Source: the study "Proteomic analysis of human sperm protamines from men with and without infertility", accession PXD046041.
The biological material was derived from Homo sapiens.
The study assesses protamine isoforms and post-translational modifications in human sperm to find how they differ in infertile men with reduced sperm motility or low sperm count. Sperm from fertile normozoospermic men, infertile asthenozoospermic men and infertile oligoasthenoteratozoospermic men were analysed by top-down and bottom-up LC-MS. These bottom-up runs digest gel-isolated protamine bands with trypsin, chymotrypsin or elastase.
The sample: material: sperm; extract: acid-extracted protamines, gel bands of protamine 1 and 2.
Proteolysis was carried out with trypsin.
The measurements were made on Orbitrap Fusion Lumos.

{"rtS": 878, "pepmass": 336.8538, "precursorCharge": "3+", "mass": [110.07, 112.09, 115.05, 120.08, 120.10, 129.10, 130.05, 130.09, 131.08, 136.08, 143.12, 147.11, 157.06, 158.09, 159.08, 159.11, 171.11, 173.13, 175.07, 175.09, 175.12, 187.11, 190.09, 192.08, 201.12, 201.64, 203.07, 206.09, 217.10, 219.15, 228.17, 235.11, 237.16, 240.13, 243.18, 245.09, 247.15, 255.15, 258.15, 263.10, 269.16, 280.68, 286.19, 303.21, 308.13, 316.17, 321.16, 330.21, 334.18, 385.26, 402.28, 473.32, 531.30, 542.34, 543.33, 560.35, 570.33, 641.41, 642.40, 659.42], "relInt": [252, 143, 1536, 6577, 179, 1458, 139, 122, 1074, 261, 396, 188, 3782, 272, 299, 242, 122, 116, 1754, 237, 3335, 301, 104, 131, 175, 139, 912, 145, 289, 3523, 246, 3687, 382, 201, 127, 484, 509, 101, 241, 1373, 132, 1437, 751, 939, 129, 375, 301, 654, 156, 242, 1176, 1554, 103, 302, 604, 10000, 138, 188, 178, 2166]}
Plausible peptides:
* SDFVSAVKR	0.99
Mods: none; Mass error: -0.4 ppm; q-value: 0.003; From protein: A-kinase anchor protein 4 (AKAP4, Q5JQC9); Protein's organism: Homo sapiens; Observed mass: 1007.540 Da; Cleavage: one end was not made by the enzyme; Residues the ladder does not order: S1-D2
Ions assigned: y1 at 175.12; y2 at 303.21; y3 at 402.28; y3++ at 201.64; y4 at 473.32; y4++ at 237.16; y5 at 560.35; y5++ at 280.68; y6 at 659.42; y6++ at 330.21; b2 at 203.07; y1-NH3 at 158.09; y2-NH3 at 286.19; y3-NH3 at 385.26; y5-H2O at 542.34; y5-NH3 at 543.33; y6-H2O at 641.41; y6-NH3 at 642.40; a2 at 175.07; internal-SA-CO at 131.08; internal-AV-CO at 143.12; internal-SA at 159.08; internal-VS-CO at 159.11; internal-AV at 171.11; internal-VS at 187.11; internal-FV-CO at 219.15; internal-VK at 228.17; internal-DF-CO at 235.11; internal-VSA-H2O at 240.13; internal-FV at 247.15; internal-VSA at 258.15; internal-DF at 263.10; internal-FVS-H2O at 316.17; internal-FVS at 334.18; immonium R-NH3 at 112.09; immonium F at 120.08